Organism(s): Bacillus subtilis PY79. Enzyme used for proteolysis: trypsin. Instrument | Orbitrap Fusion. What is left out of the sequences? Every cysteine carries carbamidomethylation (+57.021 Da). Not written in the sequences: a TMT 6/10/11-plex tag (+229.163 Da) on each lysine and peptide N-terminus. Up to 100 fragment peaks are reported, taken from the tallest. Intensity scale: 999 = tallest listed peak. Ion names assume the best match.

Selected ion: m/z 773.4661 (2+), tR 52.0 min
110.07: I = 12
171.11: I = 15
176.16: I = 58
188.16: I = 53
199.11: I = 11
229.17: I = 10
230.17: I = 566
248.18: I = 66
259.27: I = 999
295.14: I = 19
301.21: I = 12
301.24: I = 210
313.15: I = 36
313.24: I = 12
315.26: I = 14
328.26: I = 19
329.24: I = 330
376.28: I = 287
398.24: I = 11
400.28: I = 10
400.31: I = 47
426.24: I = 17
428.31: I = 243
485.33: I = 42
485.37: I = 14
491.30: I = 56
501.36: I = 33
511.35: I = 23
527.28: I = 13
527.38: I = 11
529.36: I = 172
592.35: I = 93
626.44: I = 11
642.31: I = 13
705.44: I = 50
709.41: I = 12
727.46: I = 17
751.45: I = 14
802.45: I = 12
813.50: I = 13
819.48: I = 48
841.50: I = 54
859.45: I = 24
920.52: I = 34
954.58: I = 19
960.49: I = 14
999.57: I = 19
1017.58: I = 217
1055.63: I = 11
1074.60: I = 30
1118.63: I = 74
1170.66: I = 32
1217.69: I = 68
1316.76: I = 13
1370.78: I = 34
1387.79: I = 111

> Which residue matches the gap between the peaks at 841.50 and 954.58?
Between the peaks lies a gap of 113.08, matching leucine or isoleucine (L/I), for which the residue mass is 113.08.

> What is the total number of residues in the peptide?
10 residues in total.

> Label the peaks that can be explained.
internal TP-CO at 171.11, internal TP at 199.11, whole tag at 230.17, internal PTN-H2O at 295.14, a1 at 301.24, internal PTN at 313.15, b1 at 329.24, y1 at 376.28, a2 at 400.31, internal PTNL at 426.24, b2 at 428.31, y2 at 491.30, a3 at 501.36, b3-H2O at 511.35, internal PTNLT at 527.28, b3 at 529.36, y3 at 592.35, internal PTNLTD at 642.31, y4 at 705.44, b5 at 727.46, y5-NH3 at 802.45, a6 at 813.50, y5 at 819.48, b6 at 841.50, y6 at 920.52, b7 at 954.58, y7-H2O at 999.57, y7 at 1017.58, b8 at 1055.63, y8 at 1118.63, b9 at 1170.66, y9 at 1217.69

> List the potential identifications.
VVTPTNLTDK (confidence 99%)

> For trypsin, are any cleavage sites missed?
No.

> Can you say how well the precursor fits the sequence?
We calculate m/z 773.4663, so the error is -0.2 ppm.